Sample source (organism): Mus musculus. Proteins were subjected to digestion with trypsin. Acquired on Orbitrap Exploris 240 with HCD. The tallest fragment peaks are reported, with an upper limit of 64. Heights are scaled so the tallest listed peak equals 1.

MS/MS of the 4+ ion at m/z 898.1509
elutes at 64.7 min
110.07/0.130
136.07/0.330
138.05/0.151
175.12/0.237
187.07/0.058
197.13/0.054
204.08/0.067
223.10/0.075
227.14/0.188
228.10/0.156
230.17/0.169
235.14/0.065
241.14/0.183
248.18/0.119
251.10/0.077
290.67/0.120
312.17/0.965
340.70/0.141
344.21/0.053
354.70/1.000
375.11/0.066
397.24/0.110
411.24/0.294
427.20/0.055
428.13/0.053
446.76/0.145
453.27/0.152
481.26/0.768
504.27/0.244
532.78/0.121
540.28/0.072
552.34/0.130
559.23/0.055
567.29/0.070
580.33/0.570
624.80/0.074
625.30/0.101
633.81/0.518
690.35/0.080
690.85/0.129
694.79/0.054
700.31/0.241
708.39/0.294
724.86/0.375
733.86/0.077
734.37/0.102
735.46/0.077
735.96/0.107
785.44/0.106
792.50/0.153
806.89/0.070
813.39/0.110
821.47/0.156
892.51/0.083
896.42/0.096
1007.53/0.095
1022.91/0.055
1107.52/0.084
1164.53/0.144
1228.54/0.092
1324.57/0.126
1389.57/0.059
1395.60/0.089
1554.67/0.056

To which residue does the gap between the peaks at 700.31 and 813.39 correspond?
The match is leucine or isoleucine (L/I): gap 113.08, residue mass 113.08.

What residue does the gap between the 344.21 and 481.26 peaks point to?
The gap is 137.05, which matches histidine (H), residue mass 137.06.

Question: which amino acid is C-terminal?
R = arginine.

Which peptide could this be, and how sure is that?
- (tmt)-GGHVQLADGSDLSYVEDGTAC(cam)GPNM(ox)LC(cam)LDHR: 0.99

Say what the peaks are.
110.07 -> imm(H); 136.07 -> imm(Y); 175.12 -> y1; 187.07 -> int. AD; 223.10 -> int. SY-CO; 230.17 -> whole tag; 241.14 -> b3^2+; 251.10 -> int. SY; 290.67 -> b4^2+; 312.17 -> y2; 344.21 -> b2; 354.70 -> b5^2+; 375.11 -> int. DGSD; 411.24 -> b6^2+; 427.20 -> y3; 446.76 -> b7^2+; 453.27 -> a3; 481.26 -> b3; 504.27 -> b8^2+; 532.78 -> b9^2+; 540.28 -> y4; 552.34 -> a4; 567.29 -> b10-H2O^2+; 580.33 -> b4; 624.80 -> b11-H2O^2+; 625.30 -> b11-NH3^2+; 633.81 -> b11^2+; 690.35 -> b12^2+; 690.85 -> b12^2+ isotope; 694.79 -> y11^2+; 700.31 -> y5; 708.39 -> b5; 724.86 -> b13-H2O^2+; 733.86 -> b13^2+; 734.37 -> b13^2+ isotope; 806.89 -> b14-NH3^2+; 813.39 -> y6; 821.47 -> b6; 892.51 -> b7; 896.42 -> y7-CH4SO; 1007.53 -> b8; 1107.52 -> y9-CH4SO; 1164.53 -> y10-CH4SO; 1228.54 -> y10; 1324.57 -> y11-CH4SO; 1395.60 -> y12-CH4SO

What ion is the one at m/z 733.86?
m/z 733.86 is assigned as b13^2+, that is, the first 13 residues (GGHVQLADGSDLS), charge 2+.

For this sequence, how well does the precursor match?
Calculated m/z: 898.1631; error: -13.6 ppm.